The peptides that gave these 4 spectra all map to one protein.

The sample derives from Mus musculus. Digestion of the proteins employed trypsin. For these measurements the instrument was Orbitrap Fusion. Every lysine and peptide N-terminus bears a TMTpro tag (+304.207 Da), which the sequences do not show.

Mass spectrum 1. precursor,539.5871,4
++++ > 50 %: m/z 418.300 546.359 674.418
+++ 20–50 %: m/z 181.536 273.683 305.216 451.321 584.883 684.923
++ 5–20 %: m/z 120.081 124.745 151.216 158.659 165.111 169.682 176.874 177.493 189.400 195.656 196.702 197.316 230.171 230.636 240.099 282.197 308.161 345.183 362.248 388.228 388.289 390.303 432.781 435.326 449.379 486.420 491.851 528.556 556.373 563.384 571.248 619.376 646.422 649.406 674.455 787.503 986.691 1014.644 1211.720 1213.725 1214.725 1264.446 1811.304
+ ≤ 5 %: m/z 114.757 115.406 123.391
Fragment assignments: 305.216 is cleaved tag, 390.303 is a1, 418.300 is b1, 451.321 is y1, 491.851 is y3^2+, 546.359 is b2, 556.373 is y4^2+, 584.883 is y5^2+, 619.376 is GEK internal, 646.422 is a3, 649.406 is y6^2+, 674.418 is b3, 684.923 is y7^2+, 787.503 is b4
Peptide: IQQIAEGEKVK, high, 99%

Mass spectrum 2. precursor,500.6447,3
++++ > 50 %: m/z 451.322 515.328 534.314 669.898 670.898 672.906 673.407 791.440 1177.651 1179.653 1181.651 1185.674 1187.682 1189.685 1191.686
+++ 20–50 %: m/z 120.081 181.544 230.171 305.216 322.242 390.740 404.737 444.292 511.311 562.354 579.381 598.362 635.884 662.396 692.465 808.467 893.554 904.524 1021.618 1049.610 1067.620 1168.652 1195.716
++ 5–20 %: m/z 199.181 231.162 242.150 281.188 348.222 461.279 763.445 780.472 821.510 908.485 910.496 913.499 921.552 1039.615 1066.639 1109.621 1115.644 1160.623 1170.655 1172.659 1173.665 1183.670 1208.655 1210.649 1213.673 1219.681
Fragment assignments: 120.081 is imm(F), 231.162 is b1^2+, 305.216 is cleaved tag, 404.737 is b4^2+, 451.322 is y1, 461.279 is b5^2+, 511.311 is y6-18^2+, 515.328 is b2-17, 562.354 is y2-17, 579.381 is y2, 662.396 is b3-17, 692.465 is y3, 780.472 is a4, 791.440 is b4-17, 808.467 is b4, 821.510 is y4, 893.554 is a5, 904.524 is b5-17, 921.552 is b5, 1021.618 is a6, 1039.615 is y6, 1049.610 is b6
Peptide: RAFELQK, high, 98%

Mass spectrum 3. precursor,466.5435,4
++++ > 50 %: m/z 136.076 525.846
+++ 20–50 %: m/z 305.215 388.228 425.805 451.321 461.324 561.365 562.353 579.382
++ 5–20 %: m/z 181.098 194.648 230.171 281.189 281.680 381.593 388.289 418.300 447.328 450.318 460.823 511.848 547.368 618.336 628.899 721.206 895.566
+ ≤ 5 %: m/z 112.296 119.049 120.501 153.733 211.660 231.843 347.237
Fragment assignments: 136.076 is imm(Y), 281.680 is y2-17^2+, 305.215 is cleaved tag, 418.300 is b1, 425.805 is b2^2+, 451.321 is y1, 461.324 is b3^2+, 525.846 is b4^2+, 561.365 is b5^2+, 562.353 is y2-17, 579.382 is y2
Peptide: LKAEAYQK, high, 99%

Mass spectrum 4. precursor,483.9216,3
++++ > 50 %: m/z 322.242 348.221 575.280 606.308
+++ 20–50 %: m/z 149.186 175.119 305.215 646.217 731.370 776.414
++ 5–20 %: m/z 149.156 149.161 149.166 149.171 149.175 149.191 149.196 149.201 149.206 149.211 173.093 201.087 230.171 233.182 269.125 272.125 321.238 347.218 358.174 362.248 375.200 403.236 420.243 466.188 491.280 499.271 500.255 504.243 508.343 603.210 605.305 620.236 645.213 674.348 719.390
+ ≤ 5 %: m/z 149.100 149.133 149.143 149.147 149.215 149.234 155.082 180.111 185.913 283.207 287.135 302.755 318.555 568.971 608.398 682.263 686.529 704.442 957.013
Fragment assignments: 175.119 is y1, 272.125 is AEA internal, 287.135 is y2-17, 305.215 is cleaved tag, 358.174 is y3-17, 375.200 is y3, 420.243 is b1, 491.280 is b2, 504.243 is y4, 575.280 is y5, 606.308 is b3, 674.348 is y6, 719.390 is b4, 731.370 is y7, 776.414 is b5
Peptide: DADIGVAEAER, high, 99%

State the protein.
Flotillin-2 (Flot2, Q60634).

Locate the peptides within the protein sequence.
DADIGVAEAER (178-188), RAFELQK (217-223), IQQIAEGEKVK (297-307), LKAEAYQK (343-350).

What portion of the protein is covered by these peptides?
The covered part amounts to 37 of 428 residues (9%).